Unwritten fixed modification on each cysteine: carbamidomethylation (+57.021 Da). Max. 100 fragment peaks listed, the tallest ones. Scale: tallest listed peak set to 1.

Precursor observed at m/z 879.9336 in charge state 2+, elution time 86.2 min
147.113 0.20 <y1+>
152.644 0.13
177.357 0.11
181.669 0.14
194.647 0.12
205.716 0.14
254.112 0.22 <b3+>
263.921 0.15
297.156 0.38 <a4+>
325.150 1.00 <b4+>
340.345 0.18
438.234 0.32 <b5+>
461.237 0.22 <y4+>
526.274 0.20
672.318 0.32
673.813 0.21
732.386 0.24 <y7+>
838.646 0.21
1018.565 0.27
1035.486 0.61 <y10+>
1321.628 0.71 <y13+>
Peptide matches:
  (pyro)-QAAALSAQSSETAVQGEK (90%)
Modified residues: cyclisation to pyroglutamate on the N-terminus | Calculated mass: 1757.8432 Da | Mass error: +5.4 ppm | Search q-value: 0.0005 | Precursor neutral mass: 1757.853 Da

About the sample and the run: Experimental condition: organism: Bdellovibrio bacteriovorus; material: cells; extract: whole cell extract; method: Q Exactive, HCD, 120 min gradient. The digesting enzyme was trypsin. The technique used to fragment the peptides was HCD.